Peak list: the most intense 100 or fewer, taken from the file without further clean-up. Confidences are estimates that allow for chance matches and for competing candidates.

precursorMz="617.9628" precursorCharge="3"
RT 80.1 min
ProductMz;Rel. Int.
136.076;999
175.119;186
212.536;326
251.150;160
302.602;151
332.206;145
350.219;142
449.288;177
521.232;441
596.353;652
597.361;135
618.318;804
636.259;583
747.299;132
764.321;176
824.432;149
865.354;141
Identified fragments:
  175.119 y1 +R
  521.232 y5
  636.259 y6 +N[+0.9840]
  764.321 y7 +Q
  865.354 y8 +T
  251.150 b2 +HL
  350.219 b3 +V
  449.288 b4 +V
  596.353 b5 +F
  747.299 y7-NH3
  332.206 b3-H2O
  136.076 Y immonium
  597.361 b5+i
Ranked matches:
1) HLVVFPMYTQN[+0.9840]GSSDR - 99%
Modified residues: deamidation on N11
Molecular formula: C81H122N22O26S
Calculated mass: 1850.8621 Da
Error: +2.4 ppm
Intensity explained: 74%
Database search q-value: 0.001
Neutral mass: 1850.867 Da
Order not shown by the fragments: H1-L2, P6-Y8, G12-D15

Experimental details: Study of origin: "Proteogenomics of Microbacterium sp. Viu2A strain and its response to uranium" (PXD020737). The sample derives from Microbacterium sp. Sample conditions: strain: Viu2A. Digestion of the proteins employed trypsin. Acquisition instrument: Q Exactive HF.